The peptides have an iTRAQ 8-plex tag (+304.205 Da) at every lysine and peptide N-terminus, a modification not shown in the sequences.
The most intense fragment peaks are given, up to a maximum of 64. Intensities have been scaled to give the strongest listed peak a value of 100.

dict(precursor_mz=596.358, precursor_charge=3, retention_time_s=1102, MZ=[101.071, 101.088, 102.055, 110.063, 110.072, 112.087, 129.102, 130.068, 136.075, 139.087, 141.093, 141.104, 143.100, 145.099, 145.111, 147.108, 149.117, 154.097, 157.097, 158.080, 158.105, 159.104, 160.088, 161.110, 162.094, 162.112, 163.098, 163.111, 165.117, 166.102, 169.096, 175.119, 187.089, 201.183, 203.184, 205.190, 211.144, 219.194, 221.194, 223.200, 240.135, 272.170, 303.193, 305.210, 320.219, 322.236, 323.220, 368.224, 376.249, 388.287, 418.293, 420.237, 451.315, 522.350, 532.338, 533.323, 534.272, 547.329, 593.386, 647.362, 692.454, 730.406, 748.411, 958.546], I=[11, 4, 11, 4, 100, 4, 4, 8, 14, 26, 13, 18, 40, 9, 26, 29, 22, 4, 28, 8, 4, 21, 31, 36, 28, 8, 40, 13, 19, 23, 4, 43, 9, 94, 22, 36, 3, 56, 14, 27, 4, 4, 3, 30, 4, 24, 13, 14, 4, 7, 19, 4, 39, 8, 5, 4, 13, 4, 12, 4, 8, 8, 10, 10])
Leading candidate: NDITPLHVAAK, high
Calculated mass: 1786.0562 Da
Share of listed intensity explained: 21%
Bond coverage: 8 of 10
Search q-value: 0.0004
Taxon: Acanthochromis polyacanthus
Labelled peaks:
ion	m/z
immonium H	110.072
y1	451.315
tag ion	305.210
b2	534.272
y3	593.386
b6	958.546
b4	748.411
y4	692.454
b4-H2O	730.406
y2	522.350
b3	647.362

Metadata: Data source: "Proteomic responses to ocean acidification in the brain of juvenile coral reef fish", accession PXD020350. This one is from Acanthochromis polyacanthus. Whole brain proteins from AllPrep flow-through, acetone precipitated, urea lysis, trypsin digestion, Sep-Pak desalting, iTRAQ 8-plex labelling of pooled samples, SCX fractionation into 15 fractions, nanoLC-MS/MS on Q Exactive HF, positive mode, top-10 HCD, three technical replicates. Sample details: material: whole brain; time: juvenile, 5 weeks old; extract: protein, tryptic peptides, SCX fractionated; mixed channels: control and elevated CO2 (short-term, long-term, inter-generational) for sensitive and tolerant parental phenotypes. The digestion used trypsin. Measurements were performed with Q Exactive HF as the instrument.